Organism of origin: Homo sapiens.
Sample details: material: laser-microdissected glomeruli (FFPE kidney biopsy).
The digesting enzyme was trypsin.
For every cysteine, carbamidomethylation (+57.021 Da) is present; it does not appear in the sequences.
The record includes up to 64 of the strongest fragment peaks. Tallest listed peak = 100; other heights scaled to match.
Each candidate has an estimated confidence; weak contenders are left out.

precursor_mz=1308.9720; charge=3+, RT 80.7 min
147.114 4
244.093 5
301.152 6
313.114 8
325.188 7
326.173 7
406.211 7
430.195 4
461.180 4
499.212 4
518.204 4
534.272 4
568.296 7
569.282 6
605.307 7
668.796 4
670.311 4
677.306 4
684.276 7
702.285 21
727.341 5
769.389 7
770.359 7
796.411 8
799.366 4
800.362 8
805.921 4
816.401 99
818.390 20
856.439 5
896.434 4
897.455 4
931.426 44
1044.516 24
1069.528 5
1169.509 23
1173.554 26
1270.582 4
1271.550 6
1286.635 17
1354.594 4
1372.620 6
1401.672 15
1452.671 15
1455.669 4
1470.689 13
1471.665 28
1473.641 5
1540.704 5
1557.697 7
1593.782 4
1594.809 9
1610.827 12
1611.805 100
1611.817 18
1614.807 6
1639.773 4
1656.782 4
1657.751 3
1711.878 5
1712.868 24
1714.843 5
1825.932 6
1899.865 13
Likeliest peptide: SGGVCGPSPPCITTVSVNESLLTPLN[+0.9840]LEIDPNAQCVK (confidence 98%)
Modified residues: deamidation on N26
Precursor mass error: -0.3 ppm
Matched intensity: 71%
Bonds covered: 22 of 36
Measured neutral mass: 3923.894 Da
Residues whose order the peaks leave open: S1-V4, P7-S8, P9-I12, T13-V15, N18-E19, S20-L21, P24-L25, P31-N32, C35-V36
Assignments: 147.11 y1, 406.21 y3, 534.27 y4, 605.31 y5, 816.40 y7, 931.43 y8, 1044.52 y9, 1173.55 y10, 1286.64 y11, 1401.67 y12, 1611.81 y14, 1712.87 y15, 1825.93 y16, 301.15 b4, 461.18 b5, 518.20 b6, 702.29 b8, 1169.51 b12, 1470.69 b15, 1557.70 b16, 1656.78 b17, 1899.87 b19, 799.37 y7-NH3, 1593.78 y14-H2O, 1594.81 y14-NH3, 1069.53 y19-NH3++, 684.28 b8-H2O, 1452.67 b15-H2O, 244.09 int NE, 326.17 int PLN[+0.9840], 430.20 int SVNE, 568.30 int PLN[+0.9840]LE